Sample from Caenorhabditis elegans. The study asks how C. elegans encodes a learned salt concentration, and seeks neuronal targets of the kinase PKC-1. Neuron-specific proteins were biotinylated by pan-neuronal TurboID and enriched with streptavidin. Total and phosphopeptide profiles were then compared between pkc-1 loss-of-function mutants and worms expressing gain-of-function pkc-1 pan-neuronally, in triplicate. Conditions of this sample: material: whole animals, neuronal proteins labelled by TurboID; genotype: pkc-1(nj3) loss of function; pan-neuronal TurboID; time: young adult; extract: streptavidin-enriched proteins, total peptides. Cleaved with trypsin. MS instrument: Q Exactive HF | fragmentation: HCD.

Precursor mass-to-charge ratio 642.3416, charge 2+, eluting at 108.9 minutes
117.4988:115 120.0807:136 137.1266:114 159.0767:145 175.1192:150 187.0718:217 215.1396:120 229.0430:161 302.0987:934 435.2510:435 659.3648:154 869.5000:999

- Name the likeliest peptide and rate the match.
  DADLPLHFSIR
P(correct): 0.99

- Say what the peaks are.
  120.08 (immonium F), 159.08 (a2+), 175.12 (y1+), 187.07 (b2+), 302.10 (b3+), 435.25 (y7++), 659.36 (y5+), 869.50 (y7+)

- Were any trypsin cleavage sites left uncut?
  No, none.

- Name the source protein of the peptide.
  Galectin (lec-5, G5EFI4), residues 80 to 90.

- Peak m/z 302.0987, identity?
  m/z 302.0987 corresponds to b3+, i.e. the first 3 residues (DAD), charge 1+.